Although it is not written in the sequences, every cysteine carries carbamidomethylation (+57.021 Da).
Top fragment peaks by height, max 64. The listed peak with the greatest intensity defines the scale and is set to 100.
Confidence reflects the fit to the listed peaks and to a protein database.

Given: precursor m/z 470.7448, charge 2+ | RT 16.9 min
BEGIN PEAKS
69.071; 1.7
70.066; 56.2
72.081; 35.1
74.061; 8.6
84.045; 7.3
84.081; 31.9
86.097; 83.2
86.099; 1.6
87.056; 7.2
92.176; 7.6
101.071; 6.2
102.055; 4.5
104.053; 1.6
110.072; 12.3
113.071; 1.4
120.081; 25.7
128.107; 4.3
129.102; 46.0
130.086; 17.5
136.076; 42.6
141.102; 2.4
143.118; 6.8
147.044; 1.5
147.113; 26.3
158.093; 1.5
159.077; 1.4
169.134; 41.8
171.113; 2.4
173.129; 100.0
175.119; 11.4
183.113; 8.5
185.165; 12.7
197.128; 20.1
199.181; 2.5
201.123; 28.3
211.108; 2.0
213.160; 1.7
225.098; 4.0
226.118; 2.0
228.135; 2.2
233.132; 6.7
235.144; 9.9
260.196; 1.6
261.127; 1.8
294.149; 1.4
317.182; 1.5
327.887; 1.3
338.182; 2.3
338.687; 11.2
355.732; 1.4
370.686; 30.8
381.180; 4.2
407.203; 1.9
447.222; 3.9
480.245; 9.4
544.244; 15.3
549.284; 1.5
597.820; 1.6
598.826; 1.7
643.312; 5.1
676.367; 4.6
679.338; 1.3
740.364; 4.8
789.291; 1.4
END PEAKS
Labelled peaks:
  147.113 y1 +K
  294.149 y2 +M[+15.9949]
  381.180 y3 +S
  544.244 y4 +Y
  643.312 y5 +V
  740.364 y6 +P
  370.686 y6^2+
  201.123 b2 +SI
  129.102 y1-H2O
  130.086 y1-NH3
  317.182 y3-CH4SO
  480.245 y4-CH4SO
  676.367 y6-CH4SO
  338.687 y6-CH4SO^2+
  183.113 b2-H2O
  173.129 a2
  169.134 int. PV-CO
  197.128 int. PV
  447.222 int. PVYS
  70.066 P immonium
  72.081 V immonium
  84.081 K-NH3 immonium
  86.097 L/I immonium
  104.053 M immonium
  136.076 Y immonium
Call: SIPVYSM[+15.9949]K (99%)
Formula: C42H69N9O13S
Theoretical neutral mass: 939.4736 Da
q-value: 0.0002
Precursor neutral mass: 939.475 Da

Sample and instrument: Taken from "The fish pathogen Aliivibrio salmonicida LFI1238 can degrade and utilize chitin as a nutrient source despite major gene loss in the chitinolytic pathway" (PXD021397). Species sampled: Aliivibrio salmonicida LFI1238. Recorded for this sample: strain: LFI1238; medium: minimal medium with 1% beta-chitin as sole carbon source; time: mid-exponential phase. The proteins underwent trypsin digestion. Instrument: Q Exactive; fragmentation: HCD.